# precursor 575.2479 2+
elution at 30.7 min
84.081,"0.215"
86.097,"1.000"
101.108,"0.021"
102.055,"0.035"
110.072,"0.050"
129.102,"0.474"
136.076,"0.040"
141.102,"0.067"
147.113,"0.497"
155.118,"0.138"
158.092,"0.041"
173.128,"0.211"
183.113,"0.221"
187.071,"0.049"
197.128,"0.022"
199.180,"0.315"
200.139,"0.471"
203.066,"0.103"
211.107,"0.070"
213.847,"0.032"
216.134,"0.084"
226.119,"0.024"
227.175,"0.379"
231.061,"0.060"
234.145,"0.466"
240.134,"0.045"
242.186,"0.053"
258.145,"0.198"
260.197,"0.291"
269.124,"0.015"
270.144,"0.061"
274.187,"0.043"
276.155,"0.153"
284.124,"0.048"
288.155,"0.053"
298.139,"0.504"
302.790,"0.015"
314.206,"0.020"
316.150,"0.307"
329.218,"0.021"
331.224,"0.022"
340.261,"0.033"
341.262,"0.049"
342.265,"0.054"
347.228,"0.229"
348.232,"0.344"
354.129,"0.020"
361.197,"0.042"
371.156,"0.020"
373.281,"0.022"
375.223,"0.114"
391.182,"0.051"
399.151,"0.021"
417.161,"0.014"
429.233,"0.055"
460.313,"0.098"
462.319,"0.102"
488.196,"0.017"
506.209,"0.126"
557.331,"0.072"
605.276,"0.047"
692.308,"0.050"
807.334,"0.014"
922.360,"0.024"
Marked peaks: 86.097 -> imm. L/I | 147.113 -> y1 | 129.102 -> y1-H2O | 200.139 -> a2 | 84.081 -> imm. K-NH3 | 258.145 -> y2-H2O | 276.155 -> y2 | 506.209 -> y4 | 211.107 -> b2-NH3 | 391.182 -> y3 | 692.308 -> y6 | 605.276 -> y5 | 102.055 -> imm. E | 922.360 -> y8 | 101.108 -> imm. K | 488.196 -> y4-H2O | 417.161 -> int DDSV | 807.334 -> y7
ID: NLDDSVDDEK
P(correct): 0.99
Runners-up: n/a
Modifications: none
Elemental formula: C45H72N12O23
Monoisotopic mass: 1148.4833 Da
Precursor error: -1.8 ppm
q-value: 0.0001
Protein's organism: Saccharomyces cerevisiae

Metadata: The sample originates from Saccharomyces cerevisiae. The sample: medium: YPD. The enzyme used for digestion was trypsin. For these measurements the instrument was Q Exactive HF.